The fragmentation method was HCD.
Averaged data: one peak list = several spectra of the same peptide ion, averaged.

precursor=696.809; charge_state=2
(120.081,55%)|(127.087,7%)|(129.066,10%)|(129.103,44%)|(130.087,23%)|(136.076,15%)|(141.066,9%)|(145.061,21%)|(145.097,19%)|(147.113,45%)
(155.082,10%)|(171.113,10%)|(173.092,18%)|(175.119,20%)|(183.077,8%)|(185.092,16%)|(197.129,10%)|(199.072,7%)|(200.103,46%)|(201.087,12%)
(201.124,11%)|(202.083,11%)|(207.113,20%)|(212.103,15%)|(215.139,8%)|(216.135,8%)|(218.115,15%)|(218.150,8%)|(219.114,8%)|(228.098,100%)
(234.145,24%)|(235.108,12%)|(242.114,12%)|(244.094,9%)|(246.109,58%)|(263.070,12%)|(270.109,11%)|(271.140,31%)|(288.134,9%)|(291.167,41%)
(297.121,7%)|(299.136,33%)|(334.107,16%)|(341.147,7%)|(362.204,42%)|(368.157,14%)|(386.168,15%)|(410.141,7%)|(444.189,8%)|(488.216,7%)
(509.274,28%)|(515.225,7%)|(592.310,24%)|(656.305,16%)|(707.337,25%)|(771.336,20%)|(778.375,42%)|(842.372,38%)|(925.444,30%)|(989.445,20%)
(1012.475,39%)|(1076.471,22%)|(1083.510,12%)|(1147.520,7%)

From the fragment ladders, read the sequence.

The precursor, m/z 696.809 with charge state 2+, has neutral mass 1391.603 Da.

y series, reading in from the C-terminus, initial value water plus a proton (19.018):
y1 147.113: +128.095 = K
y2 234.145: +87.032 = S
y3 291.167: +57.022 = G
y4 362.204: +71.037 = A
y5 509.274: +147.070 = F
y6 656.305: +147.031 = M(+15.99)
y7 771.336: +115.031 = D
y8 842.372: +71.036 = A
y9 989.445: +147.073 = F
y10 1076.471: +87.026 = S
y11 1147.520: +71.049 = A
Step from the last y ion to MH+: 245.09 = possibly M + N

b series (read from the N-terminus; start 1.007, a proton):
b2 145.061: +144.054 = possibly G + S
b3 246.109: +101.048 = T

Result: [144.054 Da]TASFADM(ox)FAGSK, incomplete where a mass is shown.

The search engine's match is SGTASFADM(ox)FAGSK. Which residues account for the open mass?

144.054 Da is SG, whose residues add up to 144.053.
Total: 1391.603 Da calculated, 1391.603 Da from the precursor.

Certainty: very high, 99%
What each peak is: b3-H2O at 228.098, b3 at 246.109, immonium F at 120.081, y1 at 147.113, y1-H2O at 129.103, y8-CH4SO at 778.375, y4 at 362.204, y3 at 291.167, y10-CH4SO at 1012.475, y8 at 842.372, b4-H2O at 299.136, y9-CH4SO at 925.444, y5 at 509.274, y7-CH4SO at 707.337, y2 at 234.145, y6-CH4SO at 592.310, y1-NH3 at 130.087, y10 at 1076.471, b2 at 145.061, y9 at 989.445, y7 at 771.336, internal SF-CO at 207.113, internal TA-CO at 145.097, internal TA at 173.092, y6 at 656.305, internal ADM(ox) at 334.107, y7^2 at 386.168, a3 at 218.115, internal DM(ox) at 263.070, internal SF at 235.108, y11-CH4SO at 1083.510, internal AG at 129.066, internal TA-H2O at 155.082, internal FA at 219.114, y2-H2O at 216.135, internal DM(ox)F at 410.141, y11 at 1147.520